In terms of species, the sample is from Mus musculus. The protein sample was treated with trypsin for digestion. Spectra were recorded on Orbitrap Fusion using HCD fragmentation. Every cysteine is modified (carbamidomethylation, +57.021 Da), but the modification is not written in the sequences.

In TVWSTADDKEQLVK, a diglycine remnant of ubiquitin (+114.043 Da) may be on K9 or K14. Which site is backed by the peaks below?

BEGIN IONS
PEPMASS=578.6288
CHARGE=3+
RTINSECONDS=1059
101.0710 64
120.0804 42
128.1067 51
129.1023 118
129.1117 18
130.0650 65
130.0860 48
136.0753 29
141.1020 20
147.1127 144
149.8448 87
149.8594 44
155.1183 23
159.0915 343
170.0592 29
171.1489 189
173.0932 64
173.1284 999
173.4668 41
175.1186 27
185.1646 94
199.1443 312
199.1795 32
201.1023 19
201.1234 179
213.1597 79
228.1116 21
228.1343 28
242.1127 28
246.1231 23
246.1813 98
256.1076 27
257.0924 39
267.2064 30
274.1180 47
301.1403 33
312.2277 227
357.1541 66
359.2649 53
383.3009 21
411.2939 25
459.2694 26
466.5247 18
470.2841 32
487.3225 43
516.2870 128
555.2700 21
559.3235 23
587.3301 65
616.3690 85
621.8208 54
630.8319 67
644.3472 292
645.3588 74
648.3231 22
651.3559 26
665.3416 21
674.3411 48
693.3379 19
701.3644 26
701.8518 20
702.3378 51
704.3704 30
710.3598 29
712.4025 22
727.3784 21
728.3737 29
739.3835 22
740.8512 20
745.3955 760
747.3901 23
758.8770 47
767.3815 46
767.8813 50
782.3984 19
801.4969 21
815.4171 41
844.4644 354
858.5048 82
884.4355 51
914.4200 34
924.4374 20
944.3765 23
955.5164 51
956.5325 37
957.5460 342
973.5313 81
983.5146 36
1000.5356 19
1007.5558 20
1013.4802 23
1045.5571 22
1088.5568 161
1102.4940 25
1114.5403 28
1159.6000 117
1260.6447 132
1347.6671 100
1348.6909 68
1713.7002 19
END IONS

Site = K9; peptide = TVWSTADDK(gg)EQLVK. For y1+ at 147.1127, y2+ at 246.1813 and y5+ at 616.3690, K9 gives a match and placement on K14 gives none.

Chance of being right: 0.99
Fragment annotation:
y1+ 147.1127
y2+ 246.1813
y3+ 359.2649
y4+ 487.3225
y5+ 616.3690
y6+ 858.5048
y7+ 973.5313
y8+ 1088.5568
y9+ 1159.6000
y10+ 1260.6447
y11+ 1347.6671
y11++ 674.3411
y12++ 767.3815
b2+ 201.1234
y1-H2O+ 129.1023
y1-NH3+ 130.0860
y7-H2O+ 955.5164
y10-H2O++ 621.8208
y11-H2O++ 665.3416
a2+ 173.1284
immonium Q 101.0710
immonium W 159.0915
y12++ isotope 767.8813